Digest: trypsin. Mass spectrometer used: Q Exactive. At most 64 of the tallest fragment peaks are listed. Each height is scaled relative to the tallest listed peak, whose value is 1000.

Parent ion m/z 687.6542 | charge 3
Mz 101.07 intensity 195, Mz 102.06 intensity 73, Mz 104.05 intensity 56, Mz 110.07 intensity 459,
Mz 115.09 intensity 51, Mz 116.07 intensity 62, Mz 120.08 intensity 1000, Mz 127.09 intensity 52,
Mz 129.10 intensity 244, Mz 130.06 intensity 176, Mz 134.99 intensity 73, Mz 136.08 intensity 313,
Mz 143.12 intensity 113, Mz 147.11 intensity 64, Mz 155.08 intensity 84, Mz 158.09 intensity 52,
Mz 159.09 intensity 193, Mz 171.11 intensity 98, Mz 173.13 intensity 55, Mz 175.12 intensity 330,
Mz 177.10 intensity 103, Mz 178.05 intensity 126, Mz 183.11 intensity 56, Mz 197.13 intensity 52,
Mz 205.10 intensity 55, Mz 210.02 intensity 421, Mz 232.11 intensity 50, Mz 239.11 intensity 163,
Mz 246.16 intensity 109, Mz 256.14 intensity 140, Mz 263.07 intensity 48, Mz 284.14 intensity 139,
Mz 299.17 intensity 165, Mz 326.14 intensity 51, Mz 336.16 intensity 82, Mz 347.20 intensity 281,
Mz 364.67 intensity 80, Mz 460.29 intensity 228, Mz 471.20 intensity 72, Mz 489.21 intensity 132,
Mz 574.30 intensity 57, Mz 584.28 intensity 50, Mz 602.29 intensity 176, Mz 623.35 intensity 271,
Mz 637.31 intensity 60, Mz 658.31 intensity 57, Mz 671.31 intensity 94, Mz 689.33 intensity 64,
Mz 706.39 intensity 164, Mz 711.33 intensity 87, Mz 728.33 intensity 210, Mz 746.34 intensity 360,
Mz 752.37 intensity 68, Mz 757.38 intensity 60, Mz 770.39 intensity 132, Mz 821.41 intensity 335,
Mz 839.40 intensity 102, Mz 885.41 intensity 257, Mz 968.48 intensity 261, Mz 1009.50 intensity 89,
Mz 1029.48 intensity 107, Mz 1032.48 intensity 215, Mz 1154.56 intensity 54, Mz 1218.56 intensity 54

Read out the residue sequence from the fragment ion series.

The precursor ion (m/z 687.6542, charge 3+) has a neutral mass of 2059.941 Da.

For the y series, read from the C-terminus and start from water plus a proton (19.018):
y1 175.12: +156.10 = R
y2 246.16: +71.04 = A
y3 347.20: +101.04 = T
y4 460.29: +113.09 = L/I
y5 623.35: +163.06 = Y
y6 770.39: +147.04 = M(+15.99)
y7 885.41: +115.02 = D
y8 1032.48: +147.07 = F
y9 1218.56: +186.08 = W
Going from the last y ion to the whole peptide (MH+): 842.39 = an unread stretch

The b ladder begins at 1.007 (a proton) and is read from the N-terminus:
b2 239.11: +238.10 = perhaps H + T (order unknown)
b3 326.14: +87.03 = S
b4 489.21: +163.07 = Y
b5 602.29: +113.08 = L/I
b6 689.33: +87.04 = S
b7 746.34: +57.01 = G
b9 1029.48: +283.14 = perhaps P + W (order unknown)

From b 746.34, y 1218.56 and the neutral mass: 97.06 = P

Result: {238.10}SYLSGPWFDM(ox)YLTAR, incomplete where a mass is shown. L is written for L/I.

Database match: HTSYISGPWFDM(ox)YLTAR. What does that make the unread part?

HT weighs 238.107, for the gap of 238.10.
Calculated mass 2059.946 Da; observed 2059.941 Da.

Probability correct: 0.99
Fragment ions:
Imm-M 104.05
Imm-H 110.07
Imm-F 120.08
int GP-28 127.09
Imm-Y 136.08
int GP 155.08
y1-17 158.09
Imm-W 159.09
y1 175.12
b2 239.11
y2 246.16
int PW-28 256.14
int DM(ox) 263.07
int PW 284.14
b3 326.14
b6-18^2+ 336.16
y3 347.20
b7-18^2+ 364.67
y4 460.29
b4-18 471.20
b4 489.21
a5 574.30
b5-18 584.28
b5 602.29
y5 623.35
y10^2+ 658.31
b6-18 671.31
b6 689.33
y6-64 706.39
b7-18 728.33
b7 746.34
y6-18 752.37
y6 770.39
y7-64 821.41
y7 885.41
y8-64 968.48
b9 1029.48
y8 1032.48
y9-64 1154.56
y9 1218.56